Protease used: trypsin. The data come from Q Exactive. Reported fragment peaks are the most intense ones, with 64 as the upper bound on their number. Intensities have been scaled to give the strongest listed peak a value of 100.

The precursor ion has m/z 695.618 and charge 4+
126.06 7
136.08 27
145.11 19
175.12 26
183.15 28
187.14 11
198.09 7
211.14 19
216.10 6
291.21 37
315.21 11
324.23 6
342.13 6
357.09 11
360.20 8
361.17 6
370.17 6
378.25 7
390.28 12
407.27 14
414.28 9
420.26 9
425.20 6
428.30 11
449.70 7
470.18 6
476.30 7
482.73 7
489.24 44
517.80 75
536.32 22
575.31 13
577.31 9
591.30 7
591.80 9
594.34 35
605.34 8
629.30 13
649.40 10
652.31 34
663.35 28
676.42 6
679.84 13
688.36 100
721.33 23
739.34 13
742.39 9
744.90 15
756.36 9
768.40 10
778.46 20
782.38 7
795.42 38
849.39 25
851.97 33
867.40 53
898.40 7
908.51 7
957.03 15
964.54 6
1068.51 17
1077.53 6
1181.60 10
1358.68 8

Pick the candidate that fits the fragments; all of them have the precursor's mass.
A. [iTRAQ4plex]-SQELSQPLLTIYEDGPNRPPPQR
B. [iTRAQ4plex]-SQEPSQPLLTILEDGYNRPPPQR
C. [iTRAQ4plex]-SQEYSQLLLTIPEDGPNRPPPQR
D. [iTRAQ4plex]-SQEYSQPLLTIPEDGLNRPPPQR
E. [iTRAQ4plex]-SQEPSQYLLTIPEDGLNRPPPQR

It is D, [iTRAQ4plex]-SQEYSQPLLTIPEDGLNRPPPQR.

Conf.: 99%
Fragment matches:
136.08,Y immonium
145.11,intact tag
175.12,y1
183.15,internal-PL-CO
198.09,internal-SQ-H2O
211.14,internal-PL
216.10,internal-SQ
324.23,internal-PLL
342.13,internal-PED
360.20,b2
489.24,b3
517.80,y9++
575.31,y10++
577.31,y5-NH3
594.34,y5
652.31,b4
679.84,y12-NH3++
688.36,y12++
721.33,b5-H2O
739.34,b5
744.90,y13++
795.42,y14++
849.39,b6-H2O
851.97,y15++
867.40,b6
908.51,y16++
957.03,y17++
1077.53,b8
1358.68,y12-NH3